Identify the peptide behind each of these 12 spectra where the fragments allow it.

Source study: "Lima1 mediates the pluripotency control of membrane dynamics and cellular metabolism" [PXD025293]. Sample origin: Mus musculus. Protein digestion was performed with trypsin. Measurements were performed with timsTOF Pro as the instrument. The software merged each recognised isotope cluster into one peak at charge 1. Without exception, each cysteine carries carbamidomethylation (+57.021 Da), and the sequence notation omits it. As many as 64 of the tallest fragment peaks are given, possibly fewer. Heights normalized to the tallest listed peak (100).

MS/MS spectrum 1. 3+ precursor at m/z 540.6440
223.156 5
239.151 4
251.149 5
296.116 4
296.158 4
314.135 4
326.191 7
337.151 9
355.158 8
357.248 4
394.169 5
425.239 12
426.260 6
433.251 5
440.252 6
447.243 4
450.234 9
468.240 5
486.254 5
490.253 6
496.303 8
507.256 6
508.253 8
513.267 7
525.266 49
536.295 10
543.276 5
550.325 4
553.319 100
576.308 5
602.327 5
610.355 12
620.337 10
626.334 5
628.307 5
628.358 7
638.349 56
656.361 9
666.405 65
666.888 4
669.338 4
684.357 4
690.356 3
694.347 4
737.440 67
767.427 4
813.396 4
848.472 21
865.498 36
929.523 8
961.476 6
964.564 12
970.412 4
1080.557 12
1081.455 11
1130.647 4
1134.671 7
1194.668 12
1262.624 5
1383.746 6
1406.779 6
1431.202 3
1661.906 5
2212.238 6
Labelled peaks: 223.156 int. HL-CO, 251.149 int. HL, 355.158 b4-H2O, 433.251 y8^2, 468.240 b5-H2O, 486.254 b5, 525.266 b6-H2O, 536.295 y5-NH3, 543.276 b6, 553.319 y5, 638.349 b7-H2O, 656.361 b7, 666.405 y6, 737.440 y7, 848.472 y8-NH3, 865.498 y8, 964.564 y9, 1134.671 y11
Ranking:
1. ST(-18.01)TTIGLVQALGAHLR, 0.25
2. STT(-18.01)TIGLVQALGAHLR, 0.25
3. STTT(-18.01)IGLVQALGAHLR, 0.25
4. S(-18.01)TTTIGLVQALGAHLR, 0.15

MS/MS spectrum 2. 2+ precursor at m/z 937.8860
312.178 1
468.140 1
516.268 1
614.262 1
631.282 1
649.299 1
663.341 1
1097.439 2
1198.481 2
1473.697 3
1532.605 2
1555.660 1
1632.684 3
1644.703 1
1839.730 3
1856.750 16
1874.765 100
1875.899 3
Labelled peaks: 312.178 y2, 516.268 y4, 663.341 y5, 1097.439 y8, 1198.481 y9, 1532.605 y12, 1874.765 precursor
Ranking:
1. ENVNGYTNCCFGFHR, 0.90

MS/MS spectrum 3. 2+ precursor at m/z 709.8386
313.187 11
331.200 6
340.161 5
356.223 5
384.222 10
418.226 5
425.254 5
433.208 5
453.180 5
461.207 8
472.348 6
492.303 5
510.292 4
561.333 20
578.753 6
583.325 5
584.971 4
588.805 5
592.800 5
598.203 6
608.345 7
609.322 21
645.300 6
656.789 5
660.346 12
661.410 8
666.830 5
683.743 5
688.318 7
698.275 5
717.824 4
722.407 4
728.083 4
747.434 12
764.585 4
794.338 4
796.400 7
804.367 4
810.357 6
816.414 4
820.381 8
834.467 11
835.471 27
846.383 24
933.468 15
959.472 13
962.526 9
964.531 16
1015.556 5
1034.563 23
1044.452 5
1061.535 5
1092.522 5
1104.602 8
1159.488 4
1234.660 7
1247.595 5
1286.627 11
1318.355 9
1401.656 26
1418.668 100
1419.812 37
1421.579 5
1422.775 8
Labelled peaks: 598.203 b5, 609.322 y5, 722.407 y6, 810.357 b7, 1015.556 y9, 1044.452 b9, 1159.488 b10, 1286.627 y11-H2O, 1418.668 precursor
Ranking:
1. NECGHVLYADIK, 0.85

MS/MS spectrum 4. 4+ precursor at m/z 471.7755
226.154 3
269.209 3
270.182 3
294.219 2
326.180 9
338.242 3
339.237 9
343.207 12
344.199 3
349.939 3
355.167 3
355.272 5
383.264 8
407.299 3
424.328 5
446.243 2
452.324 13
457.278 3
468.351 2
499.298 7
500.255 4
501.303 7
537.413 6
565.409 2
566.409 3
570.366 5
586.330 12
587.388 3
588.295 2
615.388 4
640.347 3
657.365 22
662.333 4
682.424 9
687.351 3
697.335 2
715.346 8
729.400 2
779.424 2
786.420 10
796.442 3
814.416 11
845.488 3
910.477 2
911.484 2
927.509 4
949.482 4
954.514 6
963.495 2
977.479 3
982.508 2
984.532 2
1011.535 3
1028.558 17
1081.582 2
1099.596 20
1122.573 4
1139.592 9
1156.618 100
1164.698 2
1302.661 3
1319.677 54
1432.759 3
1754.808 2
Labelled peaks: 226.154 b2, 339.237 b3, 452.324 b4, 468.351 int. KLLI, 565.409 b5, 586.330 y6, 1011.535 y10-NH3, 1028.558 y10, 1081.582 y11-H2O, 1099.596 y11, 1139.592 y12-NH3, 1156.618 y12, 1302.661 y13-NH3, 1319.677 y13, 1432.759 y14
Ranking:
1. PKLLIYGASILEAGVPSR, 0.75

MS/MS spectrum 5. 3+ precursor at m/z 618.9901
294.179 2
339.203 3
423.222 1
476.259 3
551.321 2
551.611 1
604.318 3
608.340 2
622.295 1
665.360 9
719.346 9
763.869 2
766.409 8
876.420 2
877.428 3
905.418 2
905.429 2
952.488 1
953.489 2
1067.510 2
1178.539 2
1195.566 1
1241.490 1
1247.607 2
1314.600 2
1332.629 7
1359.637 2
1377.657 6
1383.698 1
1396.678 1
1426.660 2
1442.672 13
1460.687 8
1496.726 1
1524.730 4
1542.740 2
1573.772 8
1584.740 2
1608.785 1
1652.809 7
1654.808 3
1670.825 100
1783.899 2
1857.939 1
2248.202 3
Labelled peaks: none made
Ranking: not identified

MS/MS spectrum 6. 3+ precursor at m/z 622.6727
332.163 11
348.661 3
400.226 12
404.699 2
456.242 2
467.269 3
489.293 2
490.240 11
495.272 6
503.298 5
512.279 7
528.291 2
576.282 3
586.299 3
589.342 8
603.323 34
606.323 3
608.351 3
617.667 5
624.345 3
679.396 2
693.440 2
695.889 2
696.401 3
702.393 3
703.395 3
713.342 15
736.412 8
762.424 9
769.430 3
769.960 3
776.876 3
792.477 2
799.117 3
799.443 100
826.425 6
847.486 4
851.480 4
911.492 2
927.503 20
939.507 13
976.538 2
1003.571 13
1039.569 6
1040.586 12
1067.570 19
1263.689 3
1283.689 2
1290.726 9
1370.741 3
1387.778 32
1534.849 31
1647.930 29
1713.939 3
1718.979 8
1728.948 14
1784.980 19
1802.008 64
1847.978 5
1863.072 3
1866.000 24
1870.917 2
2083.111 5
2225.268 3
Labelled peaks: 332.163 b3, 400.226 y6^2, 490.240 y3, 495.272 int. LFPH, 512.279 y8-NH3^2, 576.282 b5, 586.299 y4-NH3, 589.342 int. PHLLQ, 603.323 y4, 702.393 y5, 713.342 b6, 762.424 b7-CH4SO, 799.443 y6, 826.425 b7, 851.480 y14-NH3^2, 927.503 y7, 939.507 b8, 1003.571 b9-CH4SO, 1039.569 a9, 1040.586 y8, 1067.570 b9, 1263.689 b11, 1290.726 y10, 1387.778 y11, 1534.849 y12, 1647.930 y13, 1718.979 y14, 1866.000 precursor
Ranking:
1. M(+15.99)ALFPHLLQPVLWER, 0.99

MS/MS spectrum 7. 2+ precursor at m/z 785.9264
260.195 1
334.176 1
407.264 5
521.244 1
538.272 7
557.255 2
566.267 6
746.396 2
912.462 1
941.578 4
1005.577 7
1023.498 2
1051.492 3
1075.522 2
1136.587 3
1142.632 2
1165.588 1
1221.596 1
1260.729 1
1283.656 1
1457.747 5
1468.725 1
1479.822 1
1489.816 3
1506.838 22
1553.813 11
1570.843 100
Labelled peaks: 260.195 y2, 407.264 y3, 538.272 a5, 566.267 b5, 941.578 y9-CH4SO, 1005.577 y9, 1023.498 a10, 1051.492 b10, 1142.632 y10, 1457.747 y13
Ranking:
1. LSNNHPLGM(+15.99)AIFLK, 0.90

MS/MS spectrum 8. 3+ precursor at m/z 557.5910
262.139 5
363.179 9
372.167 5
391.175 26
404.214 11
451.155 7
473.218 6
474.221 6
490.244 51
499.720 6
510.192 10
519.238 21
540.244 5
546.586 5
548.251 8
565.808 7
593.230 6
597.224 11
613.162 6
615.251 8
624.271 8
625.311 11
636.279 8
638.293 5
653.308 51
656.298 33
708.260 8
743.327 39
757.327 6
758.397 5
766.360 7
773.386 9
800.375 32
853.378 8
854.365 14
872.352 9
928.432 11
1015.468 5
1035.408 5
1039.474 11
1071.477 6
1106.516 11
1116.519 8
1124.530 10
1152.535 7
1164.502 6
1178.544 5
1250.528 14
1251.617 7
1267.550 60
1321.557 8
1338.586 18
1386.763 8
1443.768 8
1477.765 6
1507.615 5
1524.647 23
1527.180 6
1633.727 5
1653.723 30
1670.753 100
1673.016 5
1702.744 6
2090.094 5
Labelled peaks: none made
Ranking: unidentified

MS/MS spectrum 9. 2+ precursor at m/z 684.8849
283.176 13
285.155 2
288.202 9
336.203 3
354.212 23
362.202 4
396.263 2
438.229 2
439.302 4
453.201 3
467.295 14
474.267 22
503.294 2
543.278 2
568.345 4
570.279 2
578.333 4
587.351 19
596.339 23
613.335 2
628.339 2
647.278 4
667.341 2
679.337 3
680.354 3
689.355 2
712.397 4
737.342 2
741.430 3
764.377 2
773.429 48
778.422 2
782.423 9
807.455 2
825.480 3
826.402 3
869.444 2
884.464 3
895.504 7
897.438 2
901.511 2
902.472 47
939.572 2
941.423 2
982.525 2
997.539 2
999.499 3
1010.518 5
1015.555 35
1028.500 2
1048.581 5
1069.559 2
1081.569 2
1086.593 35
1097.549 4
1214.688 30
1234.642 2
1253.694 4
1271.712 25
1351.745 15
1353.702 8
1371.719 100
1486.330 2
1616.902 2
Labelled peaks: none made
Ranking: no reliable match

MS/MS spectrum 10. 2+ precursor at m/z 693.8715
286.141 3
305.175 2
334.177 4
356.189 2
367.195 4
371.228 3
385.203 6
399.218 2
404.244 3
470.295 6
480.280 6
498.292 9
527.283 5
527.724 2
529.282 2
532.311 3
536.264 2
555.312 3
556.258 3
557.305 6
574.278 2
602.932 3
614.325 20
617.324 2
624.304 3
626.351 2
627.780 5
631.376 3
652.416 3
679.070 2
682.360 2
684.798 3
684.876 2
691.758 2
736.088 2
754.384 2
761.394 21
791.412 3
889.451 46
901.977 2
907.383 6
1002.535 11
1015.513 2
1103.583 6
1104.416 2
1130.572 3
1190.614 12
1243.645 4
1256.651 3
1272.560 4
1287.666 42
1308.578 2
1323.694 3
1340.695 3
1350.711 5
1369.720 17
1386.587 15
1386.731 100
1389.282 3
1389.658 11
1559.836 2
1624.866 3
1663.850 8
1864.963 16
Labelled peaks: 286.141 int. PST, 367.195 b4-H2O, 470.295 a5, 480.280 b5-H2O, 498.292 b5, 527.283 int. PSTIGA, 555.312 b6, 557.305 y5, 614.325 y6, 626.351 b7, 761.394 y7, 889.451 y9, 1002.535 y10, 1103.583 y11, 1190.614 y12, 1287.666 y13, 1386.731 precursor
Ranking:
1. VPSTIGAFGPTSPR, 0.99

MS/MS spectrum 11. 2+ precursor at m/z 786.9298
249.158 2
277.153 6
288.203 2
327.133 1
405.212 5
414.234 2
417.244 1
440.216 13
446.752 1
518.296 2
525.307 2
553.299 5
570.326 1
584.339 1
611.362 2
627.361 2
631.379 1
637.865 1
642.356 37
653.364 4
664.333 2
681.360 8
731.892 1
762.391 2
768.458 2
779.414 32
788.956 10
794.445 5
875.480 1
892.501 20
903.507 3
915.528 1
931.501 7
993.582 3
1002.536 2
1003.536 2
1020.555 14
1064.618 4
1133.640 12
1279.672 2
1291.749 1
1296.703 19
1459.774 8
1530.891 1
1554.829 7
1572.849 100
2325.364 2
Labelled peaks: 249.158 a2, 277.153 b2, 288.203 y2, 327.133 int. YY, 405.212 int. YLQ, 417.244 y3, 440.216 b3, 446.752 y7^2, 518.296 int. YLQI, 525.307 a4, 553.299 b4, 642.356 y5, 653.364 a5, 664.333 b5-NH3, 681.360 b5, 762.391 y6-NH3, 779.414 y6, 794.445 b6, 892.501 y7, 903.507 a7, 931.501 b7, 1002.536 y8-H2O, 1003.536 y8-NH3, 1020.555 y8, 1133.640 y9, 1279.672 y10-NH3, 1296.703 y10, 1459.774 y11, 1572.849 precursor
Ranking:
1. LYYLQIHPQELR, 0.99

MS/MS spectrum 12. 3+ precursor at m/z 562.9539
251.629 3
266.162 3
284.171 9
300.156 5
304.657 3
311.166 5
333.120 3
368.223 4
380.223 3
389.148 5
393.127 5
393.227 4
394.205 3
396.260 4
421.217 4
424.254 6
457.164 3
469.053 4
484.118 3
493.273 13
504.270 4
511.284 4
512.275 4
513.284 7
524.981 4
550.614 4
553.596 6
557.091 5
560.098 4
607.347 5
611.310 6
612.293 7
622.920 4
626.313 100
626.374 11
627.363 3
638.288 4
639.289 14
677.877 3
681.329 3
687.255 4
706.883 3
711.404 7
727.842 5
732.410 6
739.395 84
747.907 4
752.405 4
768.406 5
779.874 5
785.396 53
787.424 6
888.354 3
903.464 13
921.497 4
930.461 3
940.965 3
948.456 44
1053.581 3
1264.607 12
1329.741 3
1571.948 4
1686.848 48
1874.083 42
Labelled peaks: 266.162 y2-H2O, 284.171 y2, 311.166 b3-H2O, 380.223 y3-NH3, 389.148 int. CLD, 424.254 b4-H2O, 493.273 b5-H2O, 511.284 b5, 512.275 y4, 607.347 y5-H2O, 626.313 b6, 711.404 a7, 739.395 b7, 785.396 y6, 948.456 y7, 1686.848 precursor
Ranking:
1. QVTLS(-18.01)DLYCLDLHK, 0.40
2. QVT(-18.01)LSDLYCLDLHK, 0.40